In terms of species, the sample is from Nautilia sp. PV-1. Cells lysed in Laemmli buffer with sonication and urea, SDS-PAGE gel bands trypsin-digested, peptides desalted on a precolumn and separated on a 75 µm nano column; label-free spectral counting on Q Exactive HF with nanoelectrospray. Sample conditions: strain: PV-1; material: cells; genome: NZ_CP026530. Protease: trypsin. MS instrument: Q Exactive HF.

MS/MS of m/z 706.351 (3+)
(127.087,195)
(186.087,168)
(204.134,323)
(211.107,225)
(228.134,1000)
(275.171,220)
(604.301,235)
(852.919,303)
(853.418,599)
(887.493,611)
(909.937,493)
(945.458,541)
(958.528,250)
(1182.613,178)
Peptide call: INANSNTGYSHAGLINNTAGK (prob. 90%)
Modified residues: none | Molecular formula: C88H141N29O32 | Matched intensity: 96% | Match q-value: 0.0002 | Protein match: Anaerobic ribonucleoside-triphosphate reductase (nrdD, B9L713) | Location: 116-136
Interpreted peaks: 204.13 [y2]; 275.17 [y3]; 604.30 [y6]; 887.49 [y9]; 958.53 [y10]; 1182.61 [y12]; 852.92 [y17++]; 909.94 [y18++]; 945.46 [y19++]; 228.13 [b2]; 211.11 [b2-NH3]; 186.09 [internal NA]; 853.42 [y17++ isotope]